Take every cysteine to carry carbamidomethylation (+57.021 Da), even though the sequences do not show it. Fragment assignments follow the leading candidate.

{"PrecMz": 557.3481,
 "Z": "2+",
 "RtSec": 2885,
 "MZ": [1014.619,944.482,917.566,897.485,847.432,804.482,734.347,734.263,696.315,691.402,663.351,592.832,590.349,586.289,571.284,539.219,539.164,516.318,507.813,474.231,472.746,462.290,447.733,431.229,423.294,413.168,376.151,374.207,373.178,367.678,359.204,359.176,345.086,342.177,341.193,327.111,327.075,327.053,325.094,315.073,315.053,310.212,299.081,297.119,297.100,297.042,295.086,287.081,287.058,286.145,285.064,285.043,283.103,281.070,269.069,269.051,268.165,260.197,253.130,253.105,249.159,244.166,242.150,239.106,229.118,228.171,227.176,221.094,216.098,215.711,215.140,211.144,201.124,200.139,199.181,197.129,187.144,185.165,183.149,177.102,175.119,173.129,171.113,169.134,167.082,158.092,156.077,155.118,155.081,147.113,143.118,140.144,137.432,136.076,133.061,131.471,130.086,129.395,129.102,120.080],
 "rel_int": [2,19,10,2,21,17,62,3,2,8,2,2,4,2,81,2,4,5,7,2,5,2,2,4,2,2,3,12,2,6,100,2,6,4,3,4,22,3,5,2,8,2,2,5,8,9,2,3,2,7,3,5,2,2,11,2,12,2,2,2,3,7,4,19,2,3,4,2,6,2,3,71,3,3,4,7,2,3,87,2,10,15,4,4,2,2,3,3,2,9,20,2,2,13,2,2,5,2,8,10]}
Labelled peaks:
y1 +K: 147.113
y4 +TLT: 462.290
y5 +Q: 590.349
y6 +T: 691.402
y7 +L: 804.482
y8 +I: 917.566
y9 +P: 1014.619
y9^2: 507.813
b2 +VP: 197.129
b3 +I: 310.212
b4 +L: 423.294
y1-H2O: 129.102
y1-NH3: 130.086
a2: 169.134
Suggested sequence: VPILTQTLTK (0.90)
Modified residues: none | Precursor error: +1.0 ppm | Matched intensity: 10% | Bonds covered: 7 of 9 | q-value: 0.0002 | Protein: Importin subunit beta-1 (KPNB1, Q14974) | Position in protein: 323-332 | Precursor neutral mass: 1112.682 Da | Specificity: one end was not made by the enzyme | Residues whose order the peaks leave open: T7-T9

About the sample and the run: The biological material was derived from Homo sapiens. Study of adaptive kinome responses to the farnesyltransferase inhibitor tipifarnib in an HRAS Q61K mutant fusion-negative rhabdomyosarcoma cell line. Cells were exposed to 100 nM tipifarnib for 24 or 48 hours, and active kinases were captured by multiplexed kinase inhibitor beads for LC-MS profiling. Recorded for this sample: strain: SMS-CTR; material: rhabdomyosarcoma cell line; genotype: HRAS Q61K mutant; extract: multiplexed kinase inhibitor bead enrichment. Digest: trypsin. Setup: Q Exactive HF, HCD.